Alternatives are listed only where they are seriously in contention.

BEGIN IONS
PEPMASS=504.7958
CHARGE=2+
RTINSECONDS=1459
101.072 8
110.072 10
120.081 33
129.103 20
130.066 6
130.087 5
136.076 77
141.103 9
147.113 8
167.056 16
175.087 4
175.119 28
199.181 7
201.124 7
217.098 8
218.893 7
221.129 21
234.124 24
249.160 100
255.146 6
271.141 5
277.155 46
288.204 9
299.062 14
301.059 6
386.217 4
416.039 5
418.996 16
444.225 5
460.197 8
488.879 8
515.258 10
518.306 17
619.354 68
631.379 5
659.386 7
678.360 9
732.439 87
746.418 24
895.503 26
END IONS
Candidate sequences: {"IYITTK[GG]R": "high, 99%"}
Modified residues: a diglycine remnant of ubiquitin on K6 | Formula: C45H77N13O13 | Theoretical neutral mass: 1007.5764 Da | Share of listed intensity explained: 57% | Backbone bonds with an ion: 5 of 6 | Protein's organism: Homo sapiens | Observed mass: 1007.577 Da | Residues the ladder does not order: T5-K6
Peak assignments:
175.119: y1
518.306: y3
619.354: y4
732.439: y5
895.503: y6
277.155: b2
249.160: a2
136.076: immonium Y

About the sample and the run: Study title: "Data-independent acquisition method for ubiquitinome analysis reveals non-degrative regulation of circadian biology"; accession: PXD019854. Species: Homo sapiens. Conditions of this sample: strain: U2OS; material: cells; treatment: MG132 (proteasome inhibitor); dose: 10 µM; time: 4 h; medium: DMEM with 10% fetal bovine serum; extract: diGly (K-ε-GG) antibody enrichment; fraction: pool P2. The digest was prepared with trypsin. MS instrument: Q Exactive | fragmentation: HCD.